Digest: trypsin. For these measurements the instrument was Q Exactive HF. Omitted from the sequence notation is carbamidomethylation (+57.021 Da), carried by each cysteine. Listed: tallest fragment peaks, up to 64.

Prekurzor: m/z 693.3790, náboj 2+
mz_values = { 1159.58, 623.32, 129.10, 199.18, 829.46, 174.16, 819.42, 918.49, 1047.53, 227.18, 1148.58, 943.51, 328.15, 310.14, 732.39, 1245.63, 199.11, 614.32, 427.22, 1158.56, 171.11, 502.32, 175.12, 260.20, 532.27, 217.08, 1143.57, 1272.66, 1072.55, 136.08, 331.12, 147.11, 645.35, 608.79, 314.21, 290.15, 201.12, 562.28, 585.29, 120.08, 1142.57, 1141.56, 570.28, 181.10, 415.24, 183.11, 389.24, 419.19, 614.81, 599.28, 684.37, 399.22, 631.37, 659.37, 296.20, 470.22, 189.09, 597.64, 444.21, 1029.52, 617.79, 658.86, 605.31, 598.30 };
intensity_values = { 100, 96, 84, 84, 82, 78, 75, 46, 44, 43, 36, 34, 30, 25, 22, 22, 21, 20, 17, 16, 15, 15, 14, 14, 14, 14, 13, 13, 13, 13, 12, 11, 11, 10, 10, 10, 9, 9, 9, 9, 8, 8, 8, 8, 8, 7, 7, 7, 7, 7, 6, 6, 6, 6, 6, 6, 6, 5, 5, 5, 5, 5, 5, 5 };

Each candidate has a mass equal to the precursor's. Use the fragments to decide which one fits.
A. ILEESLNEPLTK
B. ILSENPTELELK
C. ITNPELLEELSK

ILSENPTELELK, labeled B. Matches (b and y ions) = 4 for A, 13 for B and 3 for C.

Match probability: 99%
Explained peaks: y1+ (147.11) | y2+ (260.20) | y3+ (389.24) | y4+ (502.32) | y5+ (631.37) | y7+ (829.46) | y7++ (415.24) | y8+ (943.51) | y9+ (1072.55) | y10+ (1159.58) | y11+ (1272.66) | b2+ (227.18) | b3+ (314.21) | y1-H2O+ (129.10) | y10-H2O+ (1141.56) | y10-NH3+ (1142.57) | b3-H2O+ (296.20) | a2+ (199.18) | parent-H2O++ (684.37) | internal-PTE-H2O (310.14) | internal-PTE (328.15) | internal-SEN (331.12) | internal-LSEN (444.21) | internal-PTELE (570.28)
Likely co-fragmented peptide: AAPTEVSSILEDR, charge 2, m/z 694.36; its peaks: y1+ (175.12) | y2+ (290.15) | y3+ (419.19) | b5+ (470.22) | y4+ (532.27) | y5+ (645.35) | y6+ (732.39) | y7+ (819.42) | y8+ (918.49) | y9+ (1047.53) | y10+ (1148.58) | y11+ (1245.63)